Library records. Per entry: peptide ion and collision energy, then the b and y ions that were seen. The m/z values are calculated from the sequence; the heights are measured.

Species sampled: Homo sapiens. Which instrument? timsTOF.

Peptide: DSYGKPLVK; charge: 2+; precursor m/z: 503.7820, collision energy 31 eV
456.318 47 y4
641.434 100 y6
761.383 67 b7
804.498 19 y7
891.530 79 y8

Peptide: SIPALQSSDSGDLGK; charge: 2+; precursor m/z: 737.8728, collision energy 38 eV
369.213 73 b4
489.267 56 y5
778.358 62 y8
865.390 100 y9
993.448 35 y10
1177.570 65 y12

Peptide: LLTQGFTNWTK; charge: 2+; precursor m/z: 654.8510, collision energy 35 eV
227.175 54 b2
248.160 68 y2
434.240 53 y3
456.282 32 b4
513.303 37 b5
548.283 26 y4
649.330 34 y5
660.372 67 b6
796.399 23 y6
853.420 100 y7
981.479 20 y8
1082.526 40 y9

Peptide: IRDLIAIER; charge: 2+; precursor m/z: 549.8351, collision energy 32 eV
385.219 46 b3
488.283 30 y4
611.388 100 b5
682.425 37 b6
714.451 63 y6
795.509 7 b7
829.478 36 y7
924.551 26 b8

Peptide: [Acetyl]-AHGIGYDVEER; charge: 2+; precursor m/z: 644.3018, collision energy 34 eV
175.119 11 y1
304.162 16 y2
532.273 80 y4
641.304 12 b6
647.299 100 y5
756.331 14 b7
810.363 15 y6
855.400 15 b8
867.384 6 y7
984.442 14 b9
1113.485 13 b10

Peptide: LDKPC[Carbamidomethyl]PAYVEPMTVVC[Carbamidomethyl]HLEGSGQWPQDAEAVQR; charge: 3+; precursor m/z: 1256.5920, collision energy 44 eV
473.283 98 y4
673.363 57 y6
945.450 100 b8
999.468 57 b17²⁺
1270.614 10 b11

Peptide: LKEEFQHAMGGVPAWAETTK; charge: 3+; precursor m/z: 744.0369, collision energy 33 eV
242.186 83 b2
349.208 48 y3
452.232 90 y8²⁺
456.732 66 b7²⁺
478.251 67 y4
492.251 38 b8²⁺
549.288 40 y5
557.771 90 b9²⁺
558.788 76 y11²⁺
586.282 100 b10²⁺
614.793 62 b11²⁺
647.340 60 b5
664.327 82 b12²⁺
735.367 45 y6
775.398 43 b6
806.404 54 y7
903.457 41 y8
930.441 36 y17²⁺
991.975 73 b18²⁺
994.962 43 y18²⁺
1042.499 34 b19²⁺
1059.010 21 y19²⁺
1059.547 33 y10
1116.568 47 y11
1228.578 32 b11
1247.609 39 y12
1327.646 45 b12